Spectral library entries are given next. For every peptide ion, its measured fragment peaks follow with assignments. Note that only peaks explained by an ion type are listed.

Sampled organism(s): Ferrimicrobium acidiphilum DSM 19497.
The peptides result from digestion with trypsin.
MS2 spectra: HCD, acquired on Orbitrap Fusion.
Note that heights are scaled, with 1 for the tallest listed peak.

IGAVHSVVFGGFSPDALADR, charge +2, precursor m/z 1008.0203
• 175.118 (0.140) y1
• 225.098 (0.076) internal-HS
• 242.150 (0.108) b3
• 324.167 (0.077) internal-VHS
• 423.236 (0.082) internal-VHSV
• 450.282 (0.143) a5
• 478.278 (0.263) b5
• 537.315 (0.063) a6
• 545.305 (0.323) y5
• 547.299 (0.097) b6-H2O
• 565.310 (0.229) b6
• 636.379 (0.090) a7
• 646.368 (0.284) b7-H2O
• 664.378 (0.290) b7
• 745.433 (0.064) b8-H2O
• 757.384 (0.162) y7
• 763.447 (0.385) b8
• 828.909 (0.088) y16-H2O 2+
• 837.914 (0.355) y16 2+
• 844.419 (0.118) y8
• 910.514 (0.210) b9
• 967.537 (0.103) b10
• 991.486 (0.104) y9
• 999.015 (0.231) p-H2O 2+
• 1048.506 (0.234) y10
• 1105.527 (0.704) y11
• 1171.626 (0.101) b12
• 1252.594 (1.000) y12
• 1258.665 (0.088) b13
• 1351.661 (0.902) y13
• 1450.733 (0.387) y14
• 1470.729 (0.072) b15
• 1537.763 (0.754) y15
• 1674.818 (0.194) y16
• 1840.933 (0.066) b19
Confidence: very high, 99%